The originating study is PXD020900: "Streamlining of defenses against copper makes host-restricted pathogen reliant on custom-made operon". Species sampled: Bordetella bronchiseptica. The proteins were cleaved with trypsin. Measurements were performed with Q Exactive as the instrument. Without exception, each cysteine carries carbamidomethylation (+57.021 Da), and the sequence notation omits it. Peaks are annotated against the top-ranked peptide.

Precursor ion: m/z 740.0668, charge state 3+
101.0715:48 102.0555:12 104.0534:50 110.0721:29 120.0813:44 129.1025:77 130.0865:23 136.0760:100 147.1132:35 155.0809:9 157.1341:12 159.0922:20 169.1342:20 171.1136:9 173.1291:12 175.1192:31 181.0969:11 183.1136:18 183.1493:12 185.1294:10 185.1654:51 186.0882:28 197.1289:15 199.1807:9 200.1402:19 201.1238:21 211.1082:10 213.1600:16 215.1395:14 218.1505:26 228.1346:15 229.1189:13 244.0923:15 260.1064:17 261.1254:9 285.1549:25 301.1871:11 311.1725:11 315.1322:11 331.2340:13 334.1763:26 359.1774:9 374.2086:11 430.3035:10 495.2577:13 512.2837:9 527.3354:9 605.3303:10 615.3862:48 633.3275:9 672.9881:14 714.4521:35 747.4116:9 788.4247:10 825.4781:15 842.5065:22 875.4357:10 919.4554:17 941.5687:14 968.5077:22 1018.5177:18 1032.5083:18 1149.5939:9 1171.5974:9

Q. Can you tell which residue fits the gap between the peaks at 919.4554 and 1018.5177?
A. The distance between the peaks is 99.0623, which fits the residue mass of valine (V), 99.0684.

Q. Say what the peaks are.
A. 147.1132: y1+ +K, 218.1505: y2+ +A, 331.2340: y3+ +I, 430.3035: y4+ +V, 615.3862: y6+ +GQ, 714.4521: y7+ +V, 842.5065: y8+ +Q, 941.5687: y9+ +V, 200.1402: b2+ +AK, 605.3303: b5+ +EYI, 747.4116: b7+ +AA, 374.2086: b7++, 919.4554: b9+ +GD, 1018.5177: b10+ +V, 129.1025: y1-H2O+, 130.0865: y1-NH3+, 201.1238: y2-NH3+, 825.4781: y8-NH3+, 183.1136: b2-NH3+, 311.1725: b3-H2O+, 301.1871: a3+, 157.1341: int IA-CO, 185.1294: int IA, 185.1654: int VI-CO, 186.0882: int GQ, 213.1600: int VI, 228.1346: int QV, 244.0923: int AGD, 260.1064: int MQ, 285.1549: int QVG, 315.1322: int AAGD, 359.1774: int VMQ, 101.0715: immonium Q, 102.0555: immonium E, 104.0534: immonium M, 136.0760: immonium Y

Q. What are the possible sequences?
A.
1) AKEYIAAGDVMQVQVGQVIAK: 0.99

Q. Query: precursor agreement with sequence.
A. We calculate m/z 740.0682, so the error is -1.9 ppm.

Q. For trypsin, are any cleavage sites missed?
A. Cleavage did not occur after K2; the total is 1.

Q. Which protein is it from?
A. Anthranilate synthase component 1 (trpE, A0ABR4RLE2), residues 236 to 256.